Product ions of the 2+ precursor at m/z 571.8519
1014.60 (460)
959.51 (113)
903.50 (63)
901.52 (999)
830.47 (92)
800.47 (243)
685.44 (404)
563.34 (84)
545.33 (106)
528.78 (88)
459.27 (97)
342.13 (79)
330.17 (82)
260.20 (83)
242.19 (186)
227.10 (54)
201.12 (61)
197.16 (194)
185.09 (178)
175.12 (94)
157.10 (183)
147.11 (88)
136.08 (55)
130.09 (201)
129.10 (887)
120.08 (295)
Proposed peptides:
  KLTDLLNVAR (99%)
Modified residues: none; Mass error: +6.4 ppm; Precursor neutral mass: 1141.689 Da; Order not shown by the fragments: N7-A9
Explained peaks: y1 = 175.12 | b2 = 242.19 | internal LTD = 330.17 | y4 = 459.27 | precursor-NH3++ = 563.34 | y6 = 685.44 | y7 = 800.47 | y8 = 901.52 | y9 = 1014.60

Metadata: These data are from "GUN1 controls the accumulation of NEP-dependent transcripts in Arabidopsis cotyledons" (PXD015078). The sample under study is from Arabidopsis thaliana. Conditions of this sample: strain: Col-0; genotype: wild type; material: seedlings (cotyledons); treatment: lincomycin; time: 6 days after sowing; extract: soluble protein fraction. Protein cleavage by trypsin. Spectra were acquired on Q Exactive.